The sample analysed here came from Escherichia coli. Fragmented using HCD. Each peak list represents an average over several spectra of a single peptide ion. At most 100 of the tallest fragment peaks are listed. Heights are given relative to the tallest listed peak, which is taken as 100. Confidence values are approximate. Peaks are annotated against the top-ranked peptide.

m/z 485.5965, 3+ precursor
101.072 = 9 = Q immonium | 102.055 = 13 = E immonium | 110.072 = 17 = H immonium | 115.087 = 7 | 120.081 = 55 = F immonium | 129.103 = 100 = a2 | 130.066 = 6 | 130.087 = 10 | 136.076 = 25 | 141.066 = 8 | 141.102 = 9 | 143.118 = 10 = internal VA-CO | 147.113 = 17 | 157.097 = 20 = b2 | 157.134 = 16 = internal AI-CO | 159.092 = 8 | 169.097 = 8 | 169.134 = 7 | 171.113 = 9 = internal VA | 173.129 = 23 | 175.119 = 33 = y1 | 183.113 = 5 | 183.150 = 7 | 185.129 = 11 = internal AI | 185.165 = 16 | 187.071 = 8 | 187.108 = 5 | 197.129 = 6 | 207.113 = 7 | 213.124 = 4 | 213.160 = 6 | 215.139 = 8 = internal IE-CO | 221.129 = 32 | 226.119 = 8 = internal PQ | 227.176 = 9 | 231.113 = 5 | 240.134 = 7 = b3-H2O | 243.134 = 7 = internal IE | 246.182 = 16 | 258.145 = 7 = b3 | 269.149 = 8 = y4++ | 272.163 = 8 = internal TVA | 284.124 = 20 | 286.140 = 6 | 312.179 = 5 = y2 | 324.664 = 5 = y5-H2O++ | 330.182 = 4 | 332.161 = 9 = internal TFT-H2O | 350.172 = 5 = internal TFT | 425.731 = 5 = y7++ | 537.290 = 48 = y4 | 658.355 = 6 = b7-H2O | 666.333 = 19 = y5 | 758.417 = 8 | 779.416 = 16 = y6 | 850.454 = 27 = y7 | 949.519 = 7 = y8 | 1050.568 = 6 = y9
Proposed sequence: GVTFTVAIEPQHR
Confidence: high, 99%
Modified residues: none
Chemical formula: C65H103N19O19
Taxon: Escherichia coli
Order not shown by the fragments: G1-V2, P10-Q11